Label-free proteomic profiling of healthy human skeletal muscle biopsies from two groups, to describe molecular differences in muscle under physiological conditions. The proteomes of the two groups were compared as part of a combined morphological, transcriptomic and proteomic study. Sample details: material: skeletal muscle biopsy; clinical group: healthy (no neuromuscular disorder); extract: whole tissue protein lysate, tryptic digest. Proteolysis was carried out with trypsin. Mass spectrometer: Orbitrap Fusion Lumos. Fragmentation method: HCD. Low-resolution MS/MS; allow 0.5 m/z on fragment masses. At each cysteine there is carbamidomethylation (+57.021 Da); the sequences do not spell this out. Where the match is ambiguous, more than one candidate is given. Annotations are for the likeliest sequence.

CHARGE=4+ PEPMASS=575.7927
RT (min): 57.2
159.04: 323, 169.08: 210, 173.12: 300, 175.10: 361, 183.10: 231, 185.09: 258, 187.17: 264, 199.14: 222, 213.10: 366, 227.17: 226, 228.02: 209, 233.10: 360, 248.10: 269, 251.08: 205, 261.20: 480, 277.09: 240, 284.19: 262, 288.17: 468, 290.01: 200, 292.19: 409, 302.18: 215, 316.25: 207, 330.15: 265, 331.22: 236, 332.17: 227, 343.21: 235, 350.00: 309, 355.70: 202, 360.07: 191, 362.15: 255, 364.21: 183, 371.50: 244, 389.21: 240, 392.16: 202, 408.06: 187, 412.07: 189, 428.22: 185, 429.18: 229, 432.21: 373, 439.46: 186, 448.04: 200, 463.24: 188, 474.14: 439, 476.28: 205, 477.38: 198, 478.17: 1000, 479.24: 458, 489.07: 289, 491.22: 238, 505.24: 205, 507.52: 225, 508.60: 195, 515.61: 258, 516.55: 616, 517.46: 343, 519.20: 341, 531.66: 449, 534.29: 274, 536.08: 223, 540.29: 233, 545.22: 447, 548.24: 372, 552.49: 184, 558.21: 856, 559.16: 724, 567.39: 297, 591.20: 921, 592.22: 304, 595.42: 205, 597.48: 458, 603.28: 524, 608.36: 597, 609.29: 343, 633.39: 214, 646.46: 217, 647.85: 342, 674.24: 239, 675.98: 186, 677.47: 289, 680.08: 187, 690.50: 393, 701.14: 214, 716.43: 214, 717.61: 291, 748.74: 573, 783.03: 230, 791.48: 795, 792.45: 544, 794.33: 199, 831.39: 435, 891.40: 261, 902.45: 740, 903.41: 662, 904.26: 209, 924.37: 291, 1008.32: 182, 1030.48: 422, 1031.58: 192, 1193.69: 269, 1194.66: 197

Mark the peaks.
175.10 = y1 | 288.17 = y2 | 474.14 = y3 | 603.28 = y4 | 302.18 = y4(2+) | 716.43 = y5 | 831.39 = y6 | 902.45 = y7 | 1030.48 = y8 | 1193.69 = y9 | 597.48 = y9(2+) | 690.50 = y11(2+) | 791.48 = y13(2+) | 608.36 = y15(3+) | 478.17 = b4 | 591.20 = b5 | 1008.32 = b9 | 183.10 = b2-NH3 | 159.04 = imm W | 592.22 = b5 isotope | 1031.58 = y8 isotope | 1194.66 = y9 isotope

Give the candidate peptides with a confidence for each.
KAYDLQSDSVYKADLEWLR - 0.99

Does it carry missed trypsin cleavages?
Yes, 2; the enzyme did not cut after K1 and K12.

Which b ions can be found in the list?
b4, b5 and b9.

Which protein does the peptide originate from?
Nebulin (NEB, P20929), residues 4103 to 4121.